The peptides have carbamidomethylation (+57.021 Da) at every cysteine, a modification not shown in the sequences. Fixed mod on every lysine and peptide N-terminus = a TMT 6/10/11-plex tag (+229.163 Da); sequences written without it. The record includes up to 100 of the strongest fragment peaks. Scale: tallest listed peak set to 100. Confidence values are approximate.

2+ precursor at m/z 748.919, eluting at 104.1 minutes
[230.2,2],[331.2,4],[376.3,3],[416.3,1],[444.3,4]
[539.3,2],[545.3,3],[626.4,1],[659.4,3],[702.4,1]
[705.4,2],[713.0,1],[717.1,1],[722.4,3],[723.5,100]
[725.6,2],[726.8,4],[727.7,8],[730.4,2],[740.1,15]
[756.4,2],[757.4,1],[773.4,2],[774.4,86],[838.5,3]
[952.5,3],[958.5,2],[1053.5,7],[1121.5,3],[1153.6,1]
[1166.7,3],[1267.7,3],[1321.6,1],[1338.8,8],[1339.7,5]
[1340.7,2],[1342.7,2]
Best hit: TITNDPSYK, 99%
Modifications: only the fixed ones
Molecular formula: C61[13C]8H111N13[15N]2O21
Matched intensity: 83%
Bond coverage: 8 of 8
Ion assignments: 376.3 (y(1)), 539.3 (y(2)), 626.4 (y(3)), 723.5 (y(4)), 838.5 (y(5)), 952.5 (y(6)), 1053.5 (y(7)), 1166.7 (y(8)), 331.2 (b(1)), 444.3 (b(2)), 545.3 (b(3)), 659.4 (b(4)), 774.4 (b(5)), 958.5 (b(7)), 1121.5 (b(8)), 705.4 (y(4)-H2O), 756.4 (b(5)-H2O), 416.3 (a(2)), 740.1 (precursor-H2O^2)

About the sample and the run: This one is from Rattus norvegicus. The protein sample was treated with trypsin for digestion. How were the spectra acquired? On Orbitrap Fusion Lumos, using CID. Fragment tolerance: 0.5 m/z.